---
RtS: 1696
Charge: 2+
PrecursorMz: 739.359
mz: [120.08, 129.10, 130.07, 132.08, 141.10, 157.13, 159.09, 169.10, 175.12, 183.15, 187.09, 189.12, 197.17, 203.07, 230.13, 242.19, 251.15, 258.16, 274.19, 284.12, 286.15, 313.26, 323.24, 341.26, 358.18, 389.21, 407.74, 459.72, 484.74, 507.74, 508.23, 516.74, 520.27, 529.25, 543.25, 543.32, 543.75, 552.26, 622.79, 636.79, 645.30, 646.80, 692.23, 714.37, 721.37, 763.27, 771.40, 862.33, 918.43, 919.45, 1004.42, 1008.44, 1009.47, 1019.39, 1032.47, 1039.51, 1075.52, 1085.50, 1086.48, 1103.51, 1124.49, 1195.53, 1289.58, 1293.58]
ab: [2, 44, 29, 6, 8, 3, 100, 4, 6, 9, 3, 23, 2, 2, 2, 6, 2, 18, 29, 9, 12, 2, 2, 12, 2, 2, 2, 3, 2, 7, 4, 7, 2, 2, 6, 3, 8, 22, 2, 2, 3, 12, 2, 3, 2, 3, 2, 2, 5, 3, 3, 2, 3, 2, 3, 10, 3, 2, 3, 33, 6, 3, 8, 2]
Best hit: KIVSDGNGM(+15.99)NAWVA (confidence 0.99)
Formula: C63H100N18O21S; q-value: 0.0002; Protein match: Lysozyme C (LYZ, P00698); Location: 115-128; Taxon: Gallus gallus; Observed mass: 1476.703 Da; Specificity: one end was not made by the enzyme; Order taken from the database: K1-I2, S4-N7, V13-A14
What each peak is: {"159.09": "imm(W)", "1103.51": "b11", "189.12": "y2", "552.26": "b11^2", "258.16": "internal-WV-CO", "286.15": "internal-WV", "341.26": "b3", "1039.51": "b11-CH4SO", "543.75": "b11-NH3^2", "1289.58": "b12", "516.74": "b10^2", "507.74": "b10-H2O^2", "543.25": "y5-NH3", "242.19": "b2", "918.43": "b9", "508.23": "b10-NH3^2", "714.37": "b7", "645.30": "b12^2", "1086.48": "b11-NH3", "459.72": "b9^2", "1032.47": "b10", "1075.52": "a11", "323.24": "b3-H2O", "1085.50": "b11-H2O", "636.79": "b12-NH3^2", "771.40": "b8", "313.26": "a3", "203.07": "internal-SD"}

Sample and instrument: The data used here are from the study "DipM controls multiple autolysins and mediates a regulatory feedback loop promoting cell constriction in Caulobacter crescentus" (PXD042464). Organism of origin: Caulobacter vibrioides. Sample details: strain: NA1000 derivative; material: cells; extract: anti-FLAG co-immunoprecipitation after formaldehyde crosslinking. Protease for the digest: trypsin. Measured on Q Exactive Plus (HCD).